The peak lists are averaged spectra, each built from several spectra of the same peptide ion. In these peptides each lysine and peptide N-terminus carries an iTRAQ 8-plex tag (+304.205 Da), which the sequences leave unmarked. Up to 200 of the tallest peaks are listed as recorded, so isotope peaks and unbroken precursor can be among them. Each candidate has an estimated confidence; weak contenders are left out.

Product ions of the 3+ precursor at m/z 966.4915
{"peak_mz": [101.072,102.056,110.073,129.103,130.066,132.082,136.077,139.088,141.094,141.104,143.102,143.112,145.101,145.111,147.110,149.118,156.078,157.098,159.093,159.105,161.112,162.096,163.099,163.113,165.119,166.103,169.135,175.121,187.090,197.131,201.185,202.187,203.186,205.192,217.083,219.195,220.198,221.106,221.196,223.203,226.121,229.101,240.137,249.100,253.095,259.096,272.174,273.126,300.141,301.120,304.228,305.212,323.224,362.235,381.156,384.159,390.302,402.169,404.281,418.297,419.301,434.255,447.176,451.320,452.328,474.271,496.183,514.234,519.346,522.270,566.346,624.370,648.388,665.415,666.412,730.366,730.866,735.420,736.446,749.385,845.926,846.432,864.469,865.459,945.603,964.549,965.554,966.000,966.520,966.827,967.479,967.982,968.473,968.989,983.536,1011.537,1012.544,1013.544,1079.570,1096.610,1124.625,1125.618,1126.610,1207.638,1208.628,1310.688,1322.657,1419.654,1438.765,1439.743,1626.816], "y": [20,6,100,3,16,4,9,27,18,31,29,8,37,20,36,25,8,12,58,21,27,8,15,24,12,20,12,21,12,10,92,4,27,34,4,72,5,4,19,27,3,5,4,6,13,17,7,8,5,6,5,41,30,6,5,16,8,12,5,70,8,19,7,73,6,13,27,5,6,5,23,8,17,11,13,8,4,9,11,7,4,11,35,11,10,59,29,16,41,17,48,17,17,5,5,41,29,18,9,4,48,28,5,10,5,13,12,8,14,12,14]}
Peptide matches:
1) ITESEFLWQHN[Deamidated]QDPMAVDK (confidence 0.99)
Mods: deamidation on N11
Calculated monoisotopic mass: 2896.4527 Da
Matched intensity: 45%
From protein: Transaldolase B (talB, P0A870)
Residues the ladder does not order: none
Peak labels: y1 = 451.320, y2 = 566.346, y3 = 665.415, y4 = 736.446, y5^2 = 434.255, y6 = 964.549, y7 = 1079.570, y8 = 1207.638, y9 = 1322.657, y10^2 = 730.366, b1 = 418.297, b2 = 519.346, b3 = 648.388, b4 = 735.420, b5 = 864.469, b6 = 1011.537, b7 = 1124.625, b8 = 1310.688, b9 = 1438.765, b11^2 = 845.926, y6-17^2 = 474.271, a1 = 390.302, a6 = 983.536, a7 = 1096.610, int. PMA = 300.141, int. QHN[Deamidated] = 381.156, int. TESE = 447.176, int. HN[Deamidated]QD = 496.183, int. PMAVD = 514.234, imm(Q) = 101.072, imm(E) = 102.056, imm(H) = 110.073, imm(W) = 159.093, intact tag = 305.212, b1+i = 419.301, y1+i = 452.328, y10^2+i = 730.866, b5+i = 865.459, y6+i = 965.554, b6+i = 1012.544, b6+2i = 1013.544, b7+i = 1125.618, b7+2i = 1126.610, y8+i = 1208.628

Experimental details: The biological material was derived from Escherichia coli. Fragmentation: HCD.